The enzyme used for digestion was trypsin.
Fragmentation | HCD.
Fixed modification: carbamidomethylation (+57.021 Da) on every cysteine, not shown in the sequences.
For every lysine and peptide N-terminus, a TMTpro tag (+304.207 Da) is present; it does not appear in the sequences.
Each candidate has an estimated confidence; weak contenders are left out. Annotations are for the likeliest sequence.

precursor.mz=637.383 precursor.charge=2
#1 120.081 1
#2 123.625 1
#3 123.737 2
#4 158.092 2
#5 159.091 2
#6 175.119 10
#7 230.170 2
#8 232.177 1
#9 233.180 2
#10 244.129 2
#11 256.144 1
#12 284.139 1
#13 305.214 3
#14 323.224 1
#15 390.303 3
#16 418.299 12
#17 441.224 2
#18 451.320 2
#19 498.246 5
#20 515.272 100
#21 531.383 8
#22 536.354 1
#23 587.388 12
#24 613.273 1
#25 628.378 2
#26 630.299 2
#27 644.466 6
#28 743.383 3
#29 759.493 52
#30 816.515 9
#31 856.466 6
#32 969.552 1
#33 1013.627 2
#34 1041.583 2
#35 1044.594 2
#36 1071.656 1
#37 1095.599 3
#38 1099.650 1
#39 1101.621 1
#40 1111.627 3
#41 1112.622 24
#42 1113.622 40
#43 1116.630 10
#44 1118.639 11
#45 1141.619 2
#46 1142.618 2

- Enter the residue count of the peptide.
  It has 8 residues.

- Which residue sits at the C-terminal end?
  The residue is arginine (R).

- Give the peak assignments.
  175.119 -> y1, 515.272 -> y4, 630.299 -> y5, 743.383 -> y6, 856.466 -> y7, 418.299 -> b1, 531.383 -> b2, 644.466 -> b3, 759.493 -> b4, 816.515 -> b5, 1099.650 -> b7, 158.092 -> y1-NH3, 441.224 -> y3-NH3, 498.246 -> y4-NH3, 613.273 -> y5-NH3, 390.303 -> a1, 1071.656 -> a7, 628.378 -> precursor-H2O++, 256.144 -> int. PW-CO, 284.139 -> int. PW, 159.091 -> immonium W, 305.214 -> intact tag

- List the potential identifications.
  - LLLDGPWR (prob. 99%)

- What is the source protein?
  Serine/threonine-protein kinase MRCK beta (Cdc42bpb, Q7TT50), residues 13 to 20.

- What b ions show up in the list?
  b1, b2, b3, b4, b5 and b7.

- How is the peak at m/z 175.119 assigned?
  m/z 175.119 represents y1, namely the last residue (R), charge 1+.

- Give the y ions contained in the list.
  y1, y4, y5, y6 and y7.